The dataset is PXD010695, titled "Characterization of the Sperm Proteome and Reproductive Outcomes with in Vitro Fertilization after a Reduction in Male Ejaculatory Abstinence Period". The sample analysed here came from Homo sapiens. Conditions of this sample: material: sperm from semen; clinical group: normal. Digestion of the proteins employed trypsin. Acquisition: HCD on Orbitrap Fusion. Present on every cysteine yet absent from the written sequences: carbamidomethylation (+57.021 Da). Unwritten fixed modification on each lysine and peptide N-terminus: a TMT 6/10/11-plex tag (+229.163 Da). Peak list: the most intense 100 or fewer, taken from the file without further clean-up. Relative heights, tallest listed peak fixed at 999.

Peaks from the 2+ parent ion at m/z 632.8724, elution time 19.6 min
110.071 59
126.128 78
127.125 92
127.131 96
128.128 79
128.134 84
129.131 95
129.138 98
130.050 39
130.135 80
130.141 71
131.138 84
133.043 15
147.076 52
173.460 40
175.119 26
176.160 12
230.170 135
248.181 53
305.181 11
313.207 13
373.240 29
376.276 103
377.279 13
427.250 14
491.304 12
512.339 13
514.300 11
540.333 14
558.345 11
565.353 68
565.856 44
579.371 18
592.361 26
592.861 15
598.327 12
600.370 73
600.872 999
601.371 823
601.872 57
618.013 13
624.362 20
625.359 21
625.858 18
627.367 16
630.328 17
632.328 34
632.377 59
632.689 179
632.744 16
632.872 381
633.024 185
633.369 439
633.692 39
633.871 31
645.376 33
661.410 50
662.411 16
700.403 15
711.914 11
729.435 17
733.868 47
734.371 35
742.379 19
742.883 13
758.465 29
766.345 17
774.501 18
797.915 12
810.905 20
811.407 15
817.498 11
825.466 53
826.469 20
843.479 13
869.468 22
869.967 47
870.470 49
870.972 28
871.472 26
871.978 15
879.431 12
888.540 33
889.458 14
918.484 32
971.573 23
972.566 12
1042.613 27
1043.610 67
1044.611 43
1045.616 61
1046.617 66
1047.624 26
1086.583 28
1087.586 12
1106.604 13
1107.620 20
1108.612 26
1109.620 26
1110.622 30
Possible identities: {"M(ox)NIGLDK": 0.85}
Modified residues: oxidation on M1; Calculated monoisotopic mass: 1263.7263 Da; Precursor mass error: +3.2 ppm; Matched intensity: 65%; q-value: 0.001; Species: Homo sapiens; Observed mass: 1263.730 Da; Stretches of unproven order: G4-L5
Annotated peaks: 600.87 [precursor-CH4SO++], 601.37 [precursor-CH4SO++ 13C], 633.37 [precursor++ 13C], 632.87 [precursor++], 230.17 [cleaved tag], 376.28 [y(1)], 129.14 [tag reporter], 127.13 [tag reporter], 129.13 [tag reporter], 127.13 [tag reporter], 128.13 [tag reporter], 131.14 [tag reporter], 130.14 [tag reporter], 128.13 [tag reporter], 126.13 [tag reporter], 130.14 [tag reporter], 601.87 [precursor-CH4SO++ 13C2], 825.47 [b(6)-CH4SO], 661.41 [y(4)], 888.54 [y(6)], 633.87 [precursor++ 13C2], 624.36 [precursor-NH3++], 826.47 [b(6)-CH4SO 13C], 774.50 [y(5)], 662.41 [y(4) 13C], 889.46 [b(6)], 540.33 [b(3)-CH4SO], 427.25 [b(2)-CH4SO], 377.28 [y(1) 13C], 491.30 [y(2)]